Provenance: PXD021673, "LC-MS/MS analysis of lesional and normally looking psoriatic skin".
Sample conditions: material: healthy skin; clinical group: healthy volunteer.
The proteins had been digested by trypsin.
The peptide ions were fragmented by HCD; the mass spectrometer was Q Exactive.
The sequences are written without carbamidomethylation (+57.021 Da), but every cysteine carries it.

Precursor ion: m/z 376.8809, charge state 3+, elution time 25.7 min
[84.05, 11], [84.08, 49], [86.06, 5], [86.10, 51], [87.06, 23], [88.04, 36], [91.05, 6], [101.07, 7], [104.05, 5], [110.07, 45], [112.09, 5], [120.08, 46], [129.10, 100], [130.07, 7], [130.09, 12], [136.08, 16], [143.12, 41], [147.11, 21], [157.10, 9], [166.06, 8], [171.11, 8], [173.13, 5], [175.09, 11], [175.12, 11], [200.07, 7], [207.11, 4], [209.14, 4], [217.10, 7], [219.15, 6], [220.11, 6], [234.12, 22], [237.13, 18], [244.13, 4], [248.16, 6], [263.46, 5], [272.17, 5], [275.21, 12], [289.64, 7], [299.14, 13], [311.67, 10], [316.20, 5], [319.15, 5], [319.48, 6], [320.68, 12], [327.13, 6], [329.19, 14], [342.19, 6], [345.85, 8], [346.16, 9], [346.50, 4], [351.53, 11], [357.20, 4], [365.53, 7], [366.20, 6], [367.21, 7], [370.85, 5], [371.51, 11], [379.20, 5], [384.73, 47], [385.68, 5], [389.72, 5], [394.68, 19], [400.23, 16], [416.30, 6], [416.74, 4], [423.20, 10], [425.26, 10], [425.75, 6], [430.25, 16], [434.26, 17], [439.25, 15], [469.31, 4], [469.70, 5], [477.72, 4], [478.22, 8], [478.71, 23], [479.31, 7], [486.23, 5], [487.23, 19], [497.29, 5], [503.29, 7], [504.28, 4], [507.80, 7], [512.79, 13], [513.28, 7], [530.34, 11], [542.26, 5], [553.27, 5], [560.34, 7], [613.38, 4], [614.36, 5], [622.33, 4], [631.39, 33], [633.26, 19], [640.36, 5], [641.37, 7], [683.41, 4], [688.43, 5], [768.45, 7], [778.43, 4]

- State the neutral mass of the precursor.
  1127.621 Da, which is the difference m/z − 1.00728 multiplied by 3.

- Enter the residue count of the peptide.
  Residue count: 9.

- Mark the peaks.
  y(1) +K	147.11
y(3) +LR	416.30
y(4) +N	530.34
y(5) +T	631.39
y(5)^2+	316.20
y(6) +H	768.45
y(6)^2+	384.73
y(7)^2+ +V	434.26
y(8)^2+ +F	507.80
y(1)-18	129.10
y(1)-17	130.09
y(5)-18	613.38
y(5)-17	614.36
y(7)-18^2+	425.26
y(7)-17^2+	425.75
a(1)	87.06
a(2)	234.12
immonium K-17	84.08
immonium L/I	86.10
immonium H	110.07
immonium R-17	112.09
immonium F	120.08

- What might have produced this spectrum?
  NFVHTNLRK (very high, 99%)

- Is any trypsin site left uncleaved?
  1 left uncut: after R8.